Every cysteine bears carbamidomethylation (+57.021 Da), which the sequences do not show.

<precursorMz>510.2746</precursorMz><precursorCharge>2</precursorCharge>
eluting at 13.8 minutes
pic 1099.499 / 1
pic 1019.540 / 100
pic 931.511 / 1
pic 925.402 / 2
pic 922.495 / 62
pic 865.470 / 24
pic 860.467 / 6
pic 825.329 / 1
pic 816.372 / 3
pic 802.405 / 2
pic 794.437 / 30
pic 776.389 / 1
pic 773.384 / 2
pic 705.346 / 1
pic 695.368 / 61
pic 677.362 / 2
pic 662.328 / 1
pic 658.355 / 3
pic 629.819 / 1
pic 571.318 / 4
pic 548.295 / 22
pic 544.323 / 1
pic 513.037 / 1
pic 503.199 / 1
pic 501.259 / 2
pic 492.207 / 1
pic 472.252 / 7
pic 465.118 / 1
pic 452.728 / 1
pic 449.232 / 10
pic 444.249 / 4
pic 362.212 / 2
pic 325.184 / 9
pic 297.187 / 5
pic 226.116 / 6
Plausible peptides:
* PGAVFVSGSAK [99%]
Modifications: none | Elemental formula: C46H74N12O14 | Monoisotopic mass: 1018.5447 Da | Explained intensity: 89% | Backbone bonds with an ion: 8 of 10 | From protein: Uncharacterized protein (PDIGIT_LOCUS6146, A0A9W4XLP2) | Residues: 146-156 | Species: Periconia digitata | Measured neutral mass: 1018.535 Da
Peak identities:
mz,ion
226.116,b(3)
325.184,b(4)
449.232,y(5)
472.252,b(5)
548.295,y(6)
571.318,b(6)
658.355,b(7)
677.362,y(7)-H2O
695.368,y(7)
794.437,y(8)
802.405,b(9)
865.470,y(9)
922.495,y(10)
1019.540,precursor

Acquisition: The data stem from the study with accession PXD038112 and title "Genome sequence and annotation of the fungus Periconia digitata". Origin (species): Periconia digitata. Conditions of this sample: strain: Y3 (CNCM I-4278); material: mycelium. Proteolysis: trypsin. Data were collected on timsTOF Pro.